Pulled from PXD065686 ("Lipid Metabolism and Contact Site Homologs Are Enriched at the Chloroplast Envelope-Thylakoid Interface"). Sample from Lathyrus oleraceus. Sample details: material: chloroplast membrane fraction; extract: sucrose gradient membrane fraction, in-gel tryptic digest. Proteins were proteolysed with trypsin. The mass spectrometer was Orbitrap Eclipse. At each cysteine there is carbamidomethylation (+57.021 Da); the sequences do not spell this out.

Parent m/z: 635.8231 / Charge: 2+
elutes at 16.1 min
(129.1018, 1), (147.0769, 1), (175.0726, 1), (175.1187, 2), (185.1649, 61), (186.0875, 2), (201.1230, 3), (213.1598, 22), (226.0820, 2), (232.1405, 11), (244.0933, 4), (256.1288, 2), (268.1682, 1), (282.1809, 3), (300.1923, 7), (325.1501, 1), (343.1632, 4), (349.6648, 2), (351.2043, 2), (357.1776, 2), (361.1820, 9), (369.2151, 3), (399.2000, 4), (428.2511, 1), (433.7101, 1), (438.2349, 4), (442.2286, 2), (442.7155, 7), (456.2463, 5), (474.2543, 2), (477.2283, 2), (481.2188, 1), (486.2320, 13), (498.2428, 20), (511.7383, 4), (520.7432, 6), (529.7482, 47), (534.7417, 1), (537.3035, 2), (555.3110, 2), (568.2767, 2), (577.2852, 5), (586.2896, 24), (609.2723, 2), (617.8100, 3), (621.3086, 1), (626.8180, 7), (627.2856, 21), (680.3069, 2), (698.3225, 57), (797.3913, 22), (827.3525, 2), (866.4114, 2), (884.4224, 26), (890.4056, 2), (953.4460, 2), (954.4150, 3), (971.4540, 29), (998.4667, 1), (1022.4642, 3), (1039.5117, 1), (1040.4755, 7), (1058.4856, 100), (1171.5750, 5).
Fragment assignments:
175.12 → y1
232.14 → y2
361.18 → y3
498.24 → y4
627.29 → y5
698.32 → y6
349.66 → y6²⁺
797.39 → y7
399.20 → y7²⁺
884.42 → y8
442.72 → y8²⁺
971.45 → y9
486.23 → y9²⁺
1058.49 → y10
529.75 → y10²⁺
1171.58 → y11
586.29 → y11²⁺
213.16 → b2
300.19 → b3
474.25 → b5
1039.51 → b10
481.22 → y4-NH3
609.27 → y5-H2O
680.31 → y6-H2O
866.41 → y8-H2O
433.71 → y8-H2O²⁺
953.45 → y9-H2O
477.23 → y9-H2O²⁺
1040.48 → y10-H2O
520.74 → y10-H2O²⁺
577.29 → y11-H2O²⁺
282.18 → b3-H2O
369.22 → b4-H2O
456.25 → b5-H2O
555.31 → b6-H2O
185.16 → a2
626.82 → p-H2O²⁺
147.08 → SS-CO internal
175.07 → SS internal
201.12 → LS internal
Peptide call: VLSSSVAEHEGR [secure]
Mods: none
Molecular formula: C52H87N17O20
Precursor error: +0.3 ppm
Matched intensity: 91%
Cleavages seen: 11 of 11
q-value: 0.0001
Neutral mass: 1269.632 Da
Order taken from the database: none